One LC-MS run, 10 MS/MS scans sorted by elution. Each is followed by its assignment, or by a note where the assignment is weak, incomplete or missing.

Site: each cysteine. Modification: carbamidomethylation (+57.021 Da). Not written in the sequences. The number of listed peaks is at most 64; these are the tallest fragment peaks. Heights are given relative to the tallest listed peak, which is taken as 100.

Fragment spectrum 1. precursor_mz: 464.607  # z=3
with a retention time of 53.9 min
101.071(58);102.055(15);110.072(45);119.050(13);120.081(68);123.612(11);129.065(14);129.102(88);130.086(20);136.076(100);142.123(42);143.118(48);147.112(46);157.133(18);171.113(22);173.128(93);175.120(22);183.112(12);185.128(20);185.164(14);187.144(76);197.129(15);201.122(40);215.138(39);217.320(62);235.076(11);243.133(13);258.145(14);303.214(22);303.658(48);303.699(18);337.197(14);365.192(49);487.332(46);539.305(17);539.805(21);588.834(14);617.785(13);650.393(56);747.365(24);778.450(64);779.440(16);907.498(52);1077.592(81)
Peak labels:
m/z 101.071: imm. Q
m/z 102.055: imm. E
m/z 129.102: y1-H2O
m/z 130.086: y1-NH3
m/z 136.076: imm. Y
m/z 143.118: GL-CO internal
m/z 147.112: y1
m/z 157.133: AL-CO internal
m/z 171.113: GL internal
m/z 173.128: TV-CO internal
m/z 183.112: TV-H2O internal
m/z 185.128: AL internal
m/z 187.144: a2
m/z 197.129: b2-H2O
m/z 201.122: TV internal
m/z 215.138: b2
m/z 243.133: LE internal
m/z 258.145: TVG internal
m/z 303.214: y2
m/z 487.332: y4
m/z 539.305: y9++
m/z 539.805: y9++ isotope
m/z 588.834: y10++
m/z 650.393: y5
m/z 778.450: y6
m/z 907.498: y7
m/z 1077.592: y9
Proposed sequence: ITVGLEQYALRK selected as M+1
Estimated probability: 99%
Runners-up: none
Modified residues: none
Observed mass: 1390.799 Da (M+1 peak)
Residues the ladder does not order: I1-T2, G4-L5, A9-L10

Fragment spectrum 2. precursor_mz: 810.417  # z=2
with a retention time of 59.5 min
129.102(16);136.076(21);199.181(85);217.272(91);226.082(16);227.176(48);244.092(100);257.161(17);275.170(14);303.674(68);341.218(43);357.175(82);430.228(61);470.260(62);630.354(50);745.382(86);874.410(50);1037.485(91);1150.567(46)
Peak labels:
m/z 129.102: y1-H2O
m/z 136.076: imm. Y
m/z 199.181: a2
m/z 226.082: NE-H2O internal
m/z 227.176: b2
m/z 244.092: NE internal
m/z 257.161: y2-H2O
m/z 275.170: y2
m/z 341.218: b3
m/z 357.175: INE internal
m/z 470.260: b4
m/z 630.354: y6
m/z 745.382: y7
m/z 1037.485: y9
m/z 1150.567: y10
Proposed sequence: IINEIYEN(+0.98)GNALQK
Estimated probability: 98%
Runners-up: none
Modified residues: deamidation on N8
Observed mass: 1618.819 Da
Residues the ladder does not order: Y6-E7, G9-L12, Q13-K14

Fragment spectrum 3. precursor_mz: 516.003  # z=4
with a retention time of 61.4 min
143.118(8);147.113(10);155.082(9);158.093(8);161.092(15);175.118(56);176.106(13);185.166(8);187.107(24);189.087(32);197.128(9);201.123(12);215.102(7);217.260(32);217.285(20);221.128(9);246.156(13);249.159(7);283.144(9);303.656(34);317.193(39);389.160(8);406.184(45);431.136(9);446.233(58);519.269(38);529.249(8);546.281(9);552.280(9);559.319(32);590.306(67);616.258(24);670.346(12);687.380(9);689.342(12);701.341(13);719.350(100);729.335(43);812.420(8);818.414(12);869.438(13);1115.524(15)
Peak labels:
m/z 158.093: y1-NH3
m/z 161.092: a2
m/z 175.118: y1
m/z 189.087: b2
m/z 246.156: y2
m/z 317.193: y3
m/z 446.233: y4
m/z 559.319: y5
m/z 670.346: y6-NH3
m/z 687.380: y6
Proposed sequence: TSEEN(+0.98)HFKATVEQLEAAR
Estimated probability: 80%
Runners-up: TSEENHFKATVEQLEAAR selected as M+1 (prob. 10%)
Observed mass: 2059.983 Da

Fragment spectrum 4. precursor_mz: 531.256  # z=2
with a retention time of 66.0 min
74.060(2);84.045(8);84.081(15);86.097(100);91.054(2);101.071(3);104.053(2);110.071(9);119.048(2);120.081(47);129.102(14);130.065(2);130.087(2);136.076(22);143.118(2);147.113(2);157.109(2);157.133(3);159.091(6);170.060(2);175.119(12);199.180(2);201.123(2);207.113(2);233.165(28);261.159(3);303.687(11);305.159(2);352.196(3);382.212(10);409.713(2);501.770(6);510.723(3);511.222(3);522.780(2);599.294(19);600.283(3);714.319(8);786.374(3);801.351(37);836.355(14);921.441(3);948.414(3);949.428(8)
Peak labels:
m/z 86.097: imm. L/I
m/z 120.081: imm. F
m/z 136.076: imm. Y
m/z 157.109: y1-H2O
m/z 175.119: y1
m/z 233.165: a2
m/z 261.159: b2
m/z 305.159: y2-NH3
m/z 599.294: y4
m/z 714.319: y5
m/z 801.351: y6
m/z 948.414: y7
Proposed sequence: LFSN(+0.98)NYFR
Estimated probability: 95%
Runners-up: LFSNN(+0.98)YFR (prob. 5%)
Modified residues: deamidation on N4
Observed mass: 1060.497 Da
Residues the ladder does not order: N5-F7

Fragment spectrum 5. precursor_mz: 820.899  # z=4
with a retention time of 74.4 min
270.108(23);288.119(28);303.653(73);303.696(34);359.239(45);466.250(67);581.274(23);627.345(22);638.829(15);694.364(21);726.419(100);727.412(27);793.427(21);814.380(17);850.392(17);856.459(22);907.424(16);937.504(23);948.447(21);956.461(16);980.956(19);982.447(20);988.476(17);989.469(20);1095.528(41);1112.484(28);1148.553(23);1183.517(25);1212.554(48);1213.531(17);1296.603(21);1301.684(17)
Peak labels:
m/z 270.108: ETG-H2O internal
m/z 288.119: ETG internal
m/z 359.239: y3
m/z 627.345: b6
m/z 726.419: b7
m/z 814.380: y14++
m/z 937.504: b9
m/z 956.461: y17-CH4SO++
m/z 988.476: y17++
m/z 1148.553: y10-CH4SO
m/z 1212.554: y10
Proposed sequence: VGVKQDVPNFGYYNAETGKYEGM(+15.99)EIDIAR selected as M+1
Estimated probability: 80%
Runners-up: VGVKQDVPNFGYYN(+0.98)AETGKYEGM(+15.99)EIDIAR (prob. 5%)
Observed mass: 3279.567 Da (M+1 peak)

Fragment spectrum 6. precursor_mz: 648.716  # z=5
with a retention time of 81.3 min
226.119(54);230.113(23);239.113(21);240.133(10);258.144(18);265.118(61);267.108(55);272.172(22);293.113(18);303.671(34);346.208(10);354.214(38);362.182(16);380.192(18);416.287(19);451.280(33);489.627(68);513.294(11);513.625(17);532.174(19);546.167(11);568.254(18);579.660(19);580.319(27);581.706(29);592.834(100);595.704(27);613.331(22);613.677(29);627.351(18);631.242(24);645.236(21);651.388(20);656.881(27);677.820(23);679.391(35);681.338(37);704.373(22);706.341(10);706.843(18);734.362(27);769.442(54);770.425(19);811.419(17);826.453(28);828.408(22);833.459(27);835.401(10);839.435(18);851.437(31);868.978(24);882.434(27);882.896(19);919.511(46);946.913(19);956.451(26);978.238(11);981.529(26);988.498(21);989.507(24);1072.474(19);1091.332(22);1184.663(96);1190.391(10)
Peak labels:
m/z 226.119: GAP internal
m/z 230.113: TAG internal
m/z 265.118: a2
m/z 293.113: b2
m/z 354.214: PQK internal
m/z 416.287: y4
m/z 451.280: y8++
m/z 513.294: y14+++
m/z 513.625: y14+++ isotope
m/z 579.660: y17+++
m/z 592.834: y11++
m/z 656.881: y12++
m/z 769.442: y14++
m/z 833.459: y16++
m/z 868.978: y17++
m/z 919.511: y18++
m/z 978.238: b8
m/z 1091.332: b9
m/z 1184.663: y11
m/z 1190.391: b10
Proposed sequence: YEDCADADLVVITAGAPQKPGETRLDLVGK with a calcium ion in place of two protons (+37.947 Da); the site is not settled
Estimated probability: 40%
Runners-up: none of these (prob. 60%)
Observed mass: 3238.544 Da

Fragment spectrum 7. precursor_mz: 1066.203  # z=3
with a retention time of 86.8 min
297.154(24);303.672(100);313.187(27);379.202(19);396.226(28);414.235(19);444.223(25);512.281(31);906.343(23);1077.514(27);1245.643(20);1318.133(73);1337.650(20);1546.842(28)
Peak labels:
m/z 313.187: b3
m/z 396.226: b4-H2O
m/z 414.235: b4
m/z 512.281: y4
m/z 1318.133: y24++
Proposed sequence: VNVTFPEDYQSADLAGKDATFVTTIHEVK selected as M+1
Estimated probability: 60%
Runners-up: none of these (prob. 40%)
Observed mass: 3195.587 Da (M+1 peak)

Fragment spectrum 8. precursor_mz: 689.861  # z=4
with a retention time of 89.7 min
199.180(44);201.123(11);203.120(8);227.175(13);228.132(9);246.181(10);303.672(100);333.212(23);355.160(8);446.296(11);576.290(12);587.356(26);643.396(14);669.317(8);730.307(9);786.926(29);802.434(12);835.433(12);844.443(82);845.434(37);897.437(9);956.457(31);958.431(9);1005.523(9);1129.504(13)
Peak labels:
m/z 199.180: a2
m/z 201.123: IS internal
m/z 227.175: b2
m/z 228.132: NL internal
m/z 246.181: y2
m/z 333.212: y3
m/z 446.296: y4
m/z 643.396: y12++
m/z 786.926: y15++
m/z 835.433: y16-H2O++
m/z 844.443: y16++
m/z 956.457: b8
Proposed sequence: ILKENEDNLN(+0.98)GDDVREGLTAIISVK
Estimated probability: 90%
Runners-up: none
Modified residues: deamidation on N10
Observed mass: 2755.415 Da
Residues the ladder does not order: K3-N8, G11-D13, V14-I21, V24-K25

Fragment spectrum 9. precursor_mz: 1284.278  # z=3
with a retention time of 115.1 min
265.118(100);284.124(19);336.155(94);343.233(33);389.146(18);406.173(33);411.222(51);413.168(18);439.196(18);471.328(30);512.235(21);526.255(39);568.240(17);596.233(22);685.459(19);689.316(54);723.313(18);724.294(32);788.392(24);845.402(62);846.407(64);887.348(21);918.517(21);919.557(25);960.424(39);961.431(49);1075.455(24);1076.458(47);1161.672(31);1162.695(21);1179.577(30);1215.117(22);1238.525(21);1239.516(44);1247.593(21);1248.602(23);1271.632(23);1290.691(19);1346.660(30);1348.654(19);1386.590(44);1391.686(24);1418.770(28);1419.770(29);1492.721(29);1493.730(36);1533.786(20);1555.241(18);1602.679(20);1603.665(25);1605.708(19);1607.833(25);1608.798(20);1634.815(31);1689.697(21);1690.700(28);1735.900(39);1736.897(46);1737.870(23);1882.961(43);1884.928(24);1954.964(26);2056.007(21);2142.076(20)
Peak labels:
m/z 265.118: b2
m/z 336.155: b3
m/z 343.233: y3
m/z 406.173: YNQ internal
m/z 439.196: QYF internal
m/z 471.328: y4
m/z 568.240: YFQE internal
m/z 596.233: b5-NH3
m/z 685.459: y6
m/z 723.313: b6-H2O
m/z 724.294: b6-NH3
m/z 887.348: b7-NH3
m/z 919.557: y8
m/z 1161.672: y11
m/z 1179.577: y22++
m/z 1271.632: y24++
m/z 1391.686: y26-NH3++
m/z 1418.770: y13
m/z 1419.770: y13 isotope
m/z 1533.786: y14
m/z 1555.241: y28++
m/z 1634.815: y15
m/z 1735.900: y16
m/z 1736.897: y16 isotope
m/z 1882.961: y17
m/z 2142.076: y20
Proposed sequence: TYAYNQYFQELASQ(+0.98)STAFTTDEQGNASFTIKVPK selected as M+1
Estimated probability: 85%
Runners-up: none of these (prob. 15%)
Modified residues: deamidation on Q14
Observed mass: 3849.812 Da (M+1 peak)
Residues the ladder does not order: T1-Y2, Y4-Q6, Y7-E10, L11-A12, S13-Q14, S15-A17, E22-Q23, G24-A26, S27-F28, T29-I30, V32-K34

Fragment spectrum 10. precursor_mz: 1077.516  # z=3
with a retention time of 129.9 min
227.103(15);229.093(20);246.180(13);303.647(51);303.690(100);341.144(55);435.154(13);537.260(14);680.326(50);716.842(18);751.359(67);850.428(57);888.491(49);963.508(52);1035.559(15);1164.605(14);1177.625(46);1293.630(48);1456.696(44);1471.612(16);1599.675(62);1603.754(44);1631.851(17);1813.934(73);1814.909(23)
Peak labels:
m/z 227.103: PE internal
m/z 229.093: b2
m/z 246.180: y2
m/z 303.647: y5-NH3++
m/z 680.326: y6
m/z 751.359: y7
m/z 850.428: y8
m/z 963.508: y9
m/z 1177.625: y11
m/z 1471.612: b11
m/z 1599.675: b12
m/z 1631.851: y15
Proposed sequence: NNLEENFHYFYQPEN(+0.98)LTLLVAGDFDVK
Estimated probability: 85%
Runners-up: none of these (prob. 15%)
Modified residues: deamidation on N15
Observed mass: 3229.526 Da
Residues the ladder does not order: L3-Y11, P13-L16, T17-L18, G22-D25, V26-K27

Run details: Species sampled: Streptococcus mutans serotype C. Sample conditions: material: cytoplasmic membrane; medium: Terleckyj defined medium; genotype: wild type. Proteins were proteolysed with trypsin. Acquired on Q Exactive HF.